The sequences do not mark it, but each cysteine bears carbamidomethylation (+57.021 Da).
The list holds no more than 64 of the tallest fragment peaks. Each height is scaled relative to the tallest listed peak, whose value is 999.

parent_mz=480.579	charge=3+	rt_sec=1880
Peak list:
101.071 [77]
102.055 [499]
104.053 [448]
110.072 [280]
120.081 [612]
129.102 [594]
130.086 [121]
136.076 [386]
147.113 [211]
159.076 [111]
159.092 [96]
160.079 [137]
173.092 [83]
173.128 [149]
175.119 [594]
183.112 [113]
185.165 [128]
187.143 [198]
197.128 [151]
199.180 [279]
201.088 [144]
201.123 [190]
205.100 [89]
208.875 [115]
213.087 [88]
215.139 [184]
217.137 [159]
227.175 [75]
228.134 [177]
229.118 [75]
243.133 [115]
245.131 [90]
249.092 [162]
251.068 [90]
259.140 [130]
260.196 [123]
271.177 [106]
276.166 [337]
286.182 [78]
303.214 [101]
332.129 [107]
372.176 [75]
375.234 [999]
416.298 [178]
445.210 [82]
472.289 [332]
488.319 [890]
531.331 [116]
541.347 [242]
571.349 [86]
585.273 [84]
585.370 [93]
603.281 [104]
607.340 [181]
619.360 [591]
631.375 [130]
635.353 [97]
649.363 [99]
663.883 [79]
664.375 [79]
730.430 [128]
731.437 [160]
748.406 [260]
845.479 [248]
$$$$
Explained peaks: 175.119: y1 +R; 276.166: y2 +T; 375.234: y3 +V; 488.319: y4 +I; 619.360: y5 +M; 748.406: y6 +E; 249.092: b2 +M(ox)T; 259.140: y2-NH3; 332.129: b3-H2O; 445.210: b4-H2O; 603.281: b6-H2O; 102.055: immonium E; 104.053: immonium M
Sequence: M(ox)TTLASAEMIVTR
Confidence: 0.99
Other possibilities: none close
PTMs: oxidation on M1; Formula: C59H106N16O21S2; Theoretical neutral mass: 1438.7160 Da; Cleavages seen: 7 of 12; Residues whose order the peaks leave open: M1-T2, T3-A7

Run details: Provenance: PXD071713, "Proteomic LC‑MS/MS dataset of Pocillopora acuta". The sample is from Pocillopora acuta. Pools of 10 larvae extracted with TFA and neutralised with Tris, reduced (TCEP), alkylated (chloroacetamide), trypsin-digested and C18-desalted. NanoLC on CSH C18 with a 45 min gradient, Q Exactive HF, positive ESI, Top20 DDA. Recorded for this sample: material: whole larvae (pool of 10); time: stage 4 settler. Proteolytic enzyme: trypsin. The mass spectrometer used was Q Exactive HF, with HCD as the fragmentation method.